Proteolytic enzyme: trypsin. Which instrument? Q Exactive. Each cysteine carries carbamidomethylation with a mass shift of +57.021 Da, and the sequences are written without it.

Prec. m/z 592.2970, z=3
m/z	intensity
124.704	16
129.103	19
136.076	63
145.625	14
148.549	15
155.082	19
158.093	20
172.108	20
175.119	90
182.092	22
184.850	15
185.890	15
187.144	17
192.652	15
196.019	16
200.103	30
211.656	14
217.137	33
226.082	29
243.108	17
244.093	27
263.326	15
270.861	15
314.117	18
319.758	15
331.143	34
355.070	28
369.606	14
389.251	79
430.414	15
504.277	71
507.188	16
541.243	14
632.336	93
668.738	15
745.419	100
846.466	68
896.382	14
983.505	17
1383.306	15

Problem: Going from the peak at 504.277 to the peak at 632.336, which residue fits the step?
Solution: The residue mass of glutamine (Q) is 128.059, which matches the gap of 128.059.

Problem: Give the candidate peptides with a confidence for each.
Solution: QAMIDQNQTLQDTIR (very high)

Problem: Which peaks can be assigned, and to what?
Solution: 745.419 y(6), 632.336 y(5), 175.119 y(1), 389.251 y(3), 504.277 y(4), 846.466 y(7), 331.143 b(3), 200.103 b(2), 244.093 int. DQ, 182.092 b(2)-H2O, 158.093 y(1)-NH3, 172.108 a(2), 314.117 b(3)-NH3, 243.108 int. QN, 541.243 b(5)-H2O

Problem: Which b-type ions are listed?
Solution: b2 and b3.

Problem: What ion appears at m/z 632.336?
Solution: The ion y(5) accounts for m/z 632.336: the last 5 residues (QDTIR), charge 1+.

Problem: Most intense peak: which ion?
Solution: The peak at m/z 745.419 belongs to y(6), i.e. the last 6 residues (LQDTIR), charge 1+.